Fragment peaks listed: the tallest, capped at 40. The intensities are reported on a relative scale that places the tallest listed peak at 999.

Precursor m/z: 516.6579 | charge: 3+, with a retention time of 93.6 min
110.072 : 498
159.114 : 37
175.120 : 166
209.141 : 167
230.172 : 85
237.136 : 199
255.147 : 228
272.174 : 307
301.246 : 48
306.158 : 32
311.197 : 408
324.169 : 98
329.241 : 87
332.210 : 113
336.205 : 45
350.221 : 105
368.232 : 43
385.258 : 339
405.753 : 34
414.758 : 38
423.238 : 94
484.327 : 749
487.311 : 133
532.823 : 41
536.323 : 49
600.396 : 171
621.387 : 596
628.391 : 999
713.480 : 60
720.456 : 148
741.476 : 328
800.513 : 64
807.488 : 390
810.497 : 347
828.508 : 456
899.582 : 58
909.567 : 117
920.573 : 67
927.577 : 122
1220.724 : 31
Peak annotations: 175.120: y(1); 272.174: y(2); 385.258: y(3); 484.327: y(4); 621.387: y(5); 311.197: y(5)^2; 720.456: y(6); 807.488: y(7); 920.573: y(8); 329.241: b(1); 628.391: b(4); 741.476: b(5); 828.508: b(6); 927.577: b(7); 532.823: b(8)^2; 255.147: y(2)-17; 368.232: y(3)-17; 810.497: b(6)-18; 909.567: b(7)-18; 301.246: a(1); 487.311: a(3); 600.396: a(4); 713.480: a(5); 800.513: a(6); 899.582: a(7); 209.141: int(VH-28); 237.136: int(VH); 306.158: int(SVH-18); 324.169: int(SVH); 336.205: int(VHV); 350.221: int(HVI); 423.238: int(SVHV); 110.072: imm. H; 230.172: intact tag
Peptide candidates:
1. [TMT6plex]-VGELISVHVIPR	0.99
Modifications: a TMT 6/10/11-plex tag on the N-terminus | Calculated monoisotopic mass: 1546.9398 Da | Explained intensity: 96% | Backbone bonds with an ion: 9 of 11 | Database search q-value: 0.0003 | Order taken from the database: G2-L4

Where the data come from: Sample source (organism): Desulfitobacterium hafniense DCB-2. Sample details: strain: DCB-2; material: cells; extract: OFF-Gel peptide fraction; fraction: 09. Proteolytic enzyme: trypsin. Instrument: Orbitrap Fusion Lumos; fragmentation: HCD.